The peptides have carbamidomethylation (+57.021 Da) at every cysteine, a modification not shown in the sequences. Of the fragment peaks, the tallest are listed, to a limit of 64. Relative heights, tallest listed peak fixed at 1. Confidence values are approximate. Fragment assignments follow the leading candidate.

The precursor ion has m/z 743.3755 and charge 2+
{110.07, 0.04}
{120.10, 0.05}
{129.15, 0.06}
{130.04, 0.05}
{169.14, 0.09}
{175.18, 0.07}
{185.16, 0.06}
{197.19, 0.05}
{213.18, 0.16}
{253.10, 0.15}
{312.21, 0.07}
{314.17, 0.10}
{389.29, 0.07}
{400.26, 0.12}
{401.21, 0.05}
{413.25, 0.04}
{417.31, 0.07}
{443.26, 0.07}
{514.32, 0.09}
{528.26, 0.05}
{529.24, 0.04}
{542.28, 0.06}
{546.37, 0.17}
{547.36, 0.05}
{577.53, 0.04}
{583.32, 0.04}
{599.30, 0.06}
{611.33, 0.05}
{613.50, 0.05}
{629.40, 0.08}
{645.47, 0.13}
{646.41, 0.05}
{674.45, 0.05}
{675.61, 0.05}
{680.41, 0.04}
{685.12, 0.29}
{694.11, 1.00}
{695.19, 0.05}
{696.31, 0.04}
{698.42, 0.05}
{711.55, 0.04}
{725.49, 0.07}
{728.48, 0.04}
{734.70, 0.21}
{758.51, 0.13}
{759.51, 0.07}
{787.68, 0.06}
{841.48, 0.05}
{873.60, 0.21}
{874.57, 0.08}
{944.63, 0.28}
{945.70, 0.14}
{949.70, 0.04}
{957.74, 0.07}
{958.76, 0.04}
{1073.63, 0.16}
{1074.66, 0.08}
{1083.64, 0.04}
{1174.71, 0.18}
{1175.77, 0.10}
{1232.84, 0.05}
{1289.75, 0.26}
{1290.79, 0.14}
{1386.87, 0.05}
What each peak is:
175.18 → y1
417.31 → y3
546.37 → y4
645.47 → y5
758.51 → y6
873.60 → y7
944.63 → y8
1073.63 → y9
1174.71 → y10
1289.75 → y11
1386.87 → y12
694.11 → y12++
197.19 → b2
312.21 → b3
413.25 → b4
542.28 → b5
613.50 → b6
728.48 → b7
841.48 → b8
400.26 → y3-NH3
685.12 → y12-H2O++
169.14 → a2
514.32 → a5
734.70 → precursor-H2O++
547.36 → y4 isotope
646.41 → y5 isotope
759.51 → y6 isotope
874.57 → y7 isotope
945.70 → y8 isotope
1074.66 → y9 isotope
1175.77 → y10 isotope
1290.79 → y11 isotope
Sequence: VPDTEADLVEIER [very high, 99%]
Elemental formula: C63H104N16O25
Bonds covered: 11 of 12
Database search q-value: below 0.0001
Protein: NADH-cytochrome b5 reductase (TGME49_262910, A0A125YK00)
Location: 125-137

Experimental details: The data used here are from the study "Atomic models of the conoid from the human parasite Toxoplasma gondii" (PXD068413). The sample analysed here came from Toxoplasma gondii. Enzymatic digestion was performed using trypsin. For these measurements the instrument was Orbitrap Eclipse. MS2 resolution: low (0.5 m/z tolerance).